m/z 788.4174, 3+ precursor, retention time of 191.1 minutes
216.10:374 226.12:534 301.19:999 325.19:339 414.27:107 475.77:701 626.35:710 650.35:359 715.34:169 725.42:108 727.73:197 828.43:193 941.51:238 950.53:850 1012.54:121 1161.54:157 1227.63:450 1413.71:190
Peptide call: YTAEHILIATGGWPQVPDIPGK
Assignment confidence: 90%
Mods: none
Elemental formula: C110H167N27O31
Precursor error: -0.7 ppm
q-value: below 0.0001
Taxon: Pseudomonas putida
Measured neutral mass: 2362.230 Da
Assignments:
216.10 374 int TGG
226.12 534 int PQ
301.19 999 y3
325.19 339 int PQV
414.27 107 y4
475.77 701 y9++
626.35 710 y6
650.35 359 int PQVPDI
715.34 169 b6
725.42 108 y7
727.73 197 none
828.43 193 b7
941.51 238 b8
950.53 850 y9
1012.54 121 b9
1161.54 157 none
1227.63 450 b12
1413.71 190 b13

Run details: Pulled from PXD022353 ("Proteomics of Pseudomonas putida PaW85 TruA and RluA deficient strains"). Biological source: Pseudomonas putida KT2440. Experimental condition: strain: PaW85 (KT2440 isogenic); material: whole cells; genotype: truA deletion; medium: M9 glucose + casamino acids; time: mid-log phase. Proteins were proteolysed with trypsin. MS used: LTQ Orbitrap XL.